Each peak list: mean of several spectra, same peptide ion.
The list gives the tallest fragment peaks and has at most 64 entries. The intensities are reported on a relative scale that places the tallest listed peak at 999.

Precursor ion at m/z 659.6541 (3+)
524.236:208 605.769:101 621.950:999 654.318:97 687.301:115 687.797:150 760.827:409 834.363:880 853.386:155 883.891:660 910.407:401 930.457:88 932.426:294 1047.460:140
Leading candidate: LPVFFYYHGGGFC[Carbamidomethyl]IGSR (confidence 99%)
Modifications: carbamidomethylation on C13; Calculated mass: 1975.9403 Da; Bonds covered: 9 of 16; Stretches of unproven order: G10-R17
Labelled peaks: [(524.236, "y10^2+"), (605.769, "y11^2+"), (621.950, "y16^3+"), (654.318, "internal PVFFY"), (687.301, "y12^2+"), (687.797, "y12^2+ 13C"), (760.827, "y13^2+"), (834.363, "y14^2+"), (853.386, "y8"), (883.891, "y15^2+"), (910.407, "y9"), (930.457, "b7"), (932.426, "y16^2+"), (1047.460, "y10")]

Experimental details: The sample was prepared from Zea mays. How were the ions fragmented? By CID.